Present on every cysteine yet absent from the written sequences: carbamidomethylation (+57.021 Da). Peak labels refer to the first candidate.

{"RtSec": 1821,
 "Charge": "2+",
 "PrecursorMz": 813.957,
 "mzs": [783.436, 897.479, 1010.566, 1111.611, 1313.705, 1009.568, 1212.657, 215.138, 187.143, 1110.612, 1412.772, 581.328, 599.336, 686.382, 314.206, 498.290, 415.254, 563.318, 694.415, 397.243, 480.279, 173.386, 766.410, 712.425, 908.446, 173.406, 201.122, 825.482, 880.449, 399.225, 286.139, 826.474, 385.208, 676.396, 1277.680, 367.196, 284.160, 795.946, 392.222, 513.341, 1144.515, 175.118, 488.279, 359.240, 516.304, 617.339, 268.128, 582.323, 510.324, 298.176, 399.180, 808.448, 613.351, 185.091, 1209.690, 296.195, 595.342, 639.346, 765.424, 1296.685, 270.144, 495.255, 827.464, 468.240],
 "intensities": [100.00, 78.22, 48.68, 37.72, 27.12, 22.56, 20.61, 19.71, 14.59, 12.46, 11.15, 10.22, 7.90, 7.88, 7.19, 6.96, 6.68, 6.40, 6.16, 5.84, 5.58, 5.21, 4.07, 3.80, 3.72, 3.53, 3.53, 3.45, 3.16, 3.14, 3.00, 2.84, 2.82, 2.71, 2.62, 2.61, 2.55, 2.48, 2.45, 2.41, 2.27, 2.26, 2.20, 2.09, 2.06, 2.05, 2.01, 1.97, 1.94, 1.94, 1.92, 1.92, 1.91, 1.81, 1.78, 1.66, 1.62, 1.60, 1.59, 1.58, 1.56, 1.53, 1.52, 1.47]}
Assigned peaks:
175.118,y1
359.240,y3
488.279,y4
686.382,y6
783.436,y7
392.222,y7++
897.479,y8
1010.566,y9
1111.611,y10
1212.657,y11
1313.705,y12
1412.772,y13
215.138,b2
314.206,b3
415.254,b4
516.304,b5
765.424,y7-H2O
766.410,y7-NH3
880.449,y8-NH3
1296.685,y12-NH3
296.195,b3-H2O
397.243,b4-H2O
498.290,b5-H2O
599.336,b6-H2O
712.425,b7-H2O
187.143,a2
201.122,internal-VT
Leading candidate: TIVTTTINPPTEAIR [secure]
Molecular formula: C71H123N19O24; Calculated mass: 1625.8988 Da; Bonds covered: 11 of 14; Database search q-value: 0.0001; Protein match: Uncharacterized protein (FEAC_13880, A0A0D8FUV0); Residues: 3-17; Order not fixed by the main ion series: T1-I2, P10-T11, A13-I14

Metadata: Sample origin: Ferrimicrobium acidiphilum DSM 19497. The sample: run type: fraction series; strain: DSM 19497; material: cells; fraction: basic reverse phase fraction 09. Enzyme used for proteolysis: trypsin. Fragmentation by HCD; spectra measured on Orbitrap Fusion.